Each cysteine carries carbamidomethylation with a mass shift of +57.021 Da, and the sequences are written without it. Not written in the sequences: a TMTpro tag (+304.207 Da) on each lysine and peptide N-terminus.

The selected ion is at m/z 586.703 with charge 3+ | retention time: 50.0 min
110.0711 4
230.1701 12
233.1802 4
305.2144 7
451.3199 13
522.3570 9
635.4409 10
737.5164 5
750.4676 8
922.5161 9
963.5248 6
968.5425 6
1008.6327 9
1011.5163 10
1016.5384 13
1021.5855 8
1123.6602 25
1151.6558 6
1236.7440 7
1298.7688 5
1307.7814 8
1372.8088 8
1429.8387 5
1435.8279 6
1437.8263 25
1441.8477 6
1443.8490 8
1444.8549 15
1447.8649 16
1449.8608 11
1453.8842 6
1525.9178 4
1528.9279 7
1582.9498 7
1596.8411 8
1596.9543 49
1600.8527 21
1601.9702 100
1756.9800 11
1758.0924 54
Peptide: KVGDDIAK (confident, 99%)
Mods: only the fixed ones
Explained intensity: 31%
Precursor neutral mass: 1757.087 Da
Interpreted peaks: 1758.0924 precursor, 1123.6602 b5, 451.3199 y1, 635.4409 y3, 922.5161 y6, 1008.6327 b4, 522.3570 y2, 750.4676 y4, 1021.5855 y7, 1307.7814 b7, 305.2144 whole tag, 1236.7440 b6, 737.5164 b1

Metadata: Sample: Rattus norvegicus. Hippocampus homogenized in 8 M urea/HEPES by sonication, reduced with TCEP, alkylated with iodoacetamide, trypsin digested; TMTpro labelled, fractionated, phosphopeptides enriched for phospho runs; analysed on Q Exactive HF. Proteolysis: trypsin. Data were collected on Q Exactive HF.